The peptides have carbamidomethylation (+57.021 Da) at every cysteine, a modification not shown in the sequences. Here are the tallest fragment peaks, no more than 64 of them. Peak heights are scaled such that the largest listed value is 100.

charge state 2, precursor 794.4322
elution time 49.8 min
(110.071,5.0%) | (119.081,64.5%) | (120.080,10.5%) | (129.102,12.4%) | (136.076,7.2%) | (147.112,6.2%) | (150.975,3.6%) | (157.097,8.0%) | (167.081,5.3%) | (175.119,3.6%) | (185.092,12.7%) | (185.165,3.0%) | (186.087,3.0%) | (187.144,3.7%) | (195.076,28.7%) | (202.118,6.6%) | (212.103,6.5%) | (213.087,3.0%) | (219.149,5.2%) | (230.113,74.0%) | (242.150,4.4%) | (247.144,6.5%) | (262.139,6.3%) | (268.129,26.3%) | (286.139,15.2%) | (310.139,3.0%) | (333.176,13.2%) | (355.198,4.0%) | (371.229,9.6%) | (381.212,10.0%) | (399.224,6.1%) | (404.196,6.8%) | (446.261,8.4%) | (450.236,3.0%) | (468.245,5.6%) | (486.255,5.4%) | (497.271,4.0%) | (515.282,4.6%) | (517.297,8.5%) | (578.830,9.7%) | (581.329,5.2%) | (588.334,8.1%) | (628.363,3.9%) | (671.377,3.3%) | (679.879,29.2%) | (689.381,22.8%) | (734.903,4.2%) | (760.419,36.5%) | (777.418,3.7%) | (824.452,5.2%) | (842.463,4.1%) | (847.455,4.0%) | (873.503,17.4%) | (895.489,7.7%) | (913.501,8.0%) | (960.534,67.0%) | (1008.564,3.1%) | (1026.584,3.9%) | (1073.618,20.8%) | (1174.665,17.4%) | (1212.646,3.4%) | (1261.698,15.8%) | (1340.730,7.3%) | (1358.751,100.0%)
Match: TQPSTISLATAAIADK [confident]
Modified residues: none
Theoretical neutral mass: 1586.8516 Da
Error: -1.1 ppm
Share of listed intensity explained: 70%
Backbone bonds with an ion: 14 of 15
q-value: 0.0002
Precursor neutral mass: 1586.850 Da
Stretches of unproven order: T1-Q2
Matched peaks: y14+ (1358.751); b2+ (230.113); y10+ (960.534); y8+ (760.419); y14++ (679.879); int(PST-H2O) (268.129); y7+ (689.381); y11+ (1073.618); y12+ (1174.665); y9+ (873.503); y13+ (1261.698); int(PST) (286.139); y3+ (333.176); int(PS) (185.092); y1-H2O+ (129.102); y12-H2O++ (578.830); y5+ (517.297); y4+ (446.261); y6+ (588.334); int(PS-CO) (157.097); y14-H2O+ (1340.730); a2+ (202.118); b2-H2O+ (212.103); y2+ (262.139); y1+ (147.112); int(PSTI) (399.224); int(PSTIS) (486.255); int(PS-H2O) (167.081); y15-H2O++ (734.903); y7-H2O+ (671.377); b3-NH3+ (310.139); b2-NH3+ (213.087)

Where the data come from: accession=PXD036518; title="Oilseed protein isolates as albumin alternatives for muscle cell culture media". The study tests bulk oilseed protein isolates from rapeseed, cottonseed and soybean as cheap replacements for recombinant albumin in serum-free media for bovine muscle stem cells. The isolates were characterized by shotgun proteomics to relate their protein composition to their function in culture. Proteolysis was carried out with trypsin. Fragmentation by HCD; spectra measured on Orbitrap Exploris 480.